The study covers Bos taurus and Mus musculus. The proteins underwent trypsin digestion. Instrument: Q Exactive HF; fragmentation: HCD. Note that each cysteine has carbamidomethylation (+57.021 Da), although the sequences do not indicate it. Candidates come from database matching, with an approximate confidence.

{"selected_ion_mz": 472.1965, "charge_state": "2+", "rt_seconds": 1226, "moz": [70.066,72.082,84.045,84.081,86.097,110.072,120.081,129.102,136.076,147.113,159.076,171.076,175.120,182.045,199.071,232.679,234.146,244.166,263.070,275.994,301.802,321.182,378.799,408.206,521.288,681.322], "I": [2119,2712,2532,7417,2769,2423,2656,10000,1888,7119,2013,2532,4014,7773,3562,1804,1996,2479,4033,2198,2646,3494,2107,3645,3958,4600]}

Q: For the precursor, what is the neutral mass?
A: Evaluating 2 × (m/z − 1.00728) gives 942.378 Da.

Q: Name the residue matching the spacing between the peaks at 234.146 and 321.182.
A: The separation is 87.036, consistent with serine (S) at residue mass 87.032.

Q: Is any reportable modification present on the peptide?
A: Yes, this peptide carries oxidation on M2.

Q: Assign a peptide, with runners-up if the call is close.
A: DM(+15.99)CLSSSK
Confidence: 99%

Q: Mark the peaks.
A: imm. K-NH3 84.081 | imm. L/I 86.097 | y1-H2O 129.102 | y1 147.113 | b2-CH4SO 199.071 | y2 234.146 | b2 263.070 | y3 321.182 | y4 408.206 | y5 521.288 | y6 681.322

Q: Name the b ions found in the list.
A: b2.

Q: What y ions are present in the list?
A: y1, y2, y3, y4, y5 and y6.